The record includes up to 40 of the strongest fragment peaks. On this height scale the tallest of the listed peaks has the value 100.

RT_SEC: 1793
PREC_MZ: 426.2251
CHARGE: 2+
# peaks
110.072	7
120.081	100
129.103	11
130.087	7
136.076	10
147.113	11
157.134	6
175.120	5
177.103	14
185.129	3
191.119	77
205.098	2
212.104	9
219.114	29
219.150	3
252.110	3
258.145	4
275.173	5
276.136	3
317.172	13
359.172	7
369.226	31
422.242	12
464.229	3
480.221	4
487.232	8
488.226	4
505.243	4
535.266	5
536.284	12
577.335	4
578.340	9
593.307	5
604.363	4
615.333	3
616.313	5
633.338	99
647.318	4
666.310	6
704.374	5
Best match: FAPNFQK
Assignment confidence: 0.99
Modifications: none
Molecular formula: C41H58N10O10
Mass error: +2.2 ppm
Cleavages seen: 6 of 6
Measured neutral mass: 850.436 Da
Residues the ladder does not order: none
Peak identities: y(1) 147.113, y(2) 275.173, y(3) 422.242, y(4) 536.284, y(5) 633.338, y(5)(2+) 317.172, y(6) 704.374, b(2) 219.114, y(1)-18 129.103, y(1)-17 130.087, y(2)-17 258.145, y(5)-17 616.313, a(2) 191.119, PN internal 212.104, FQ internal 276.136, PNF internal 359.172, PNFQ internal 487.232, immonium F 120.081

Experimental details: The sample was taken from Homo sapiens. MS/MS fragmentation: HCD.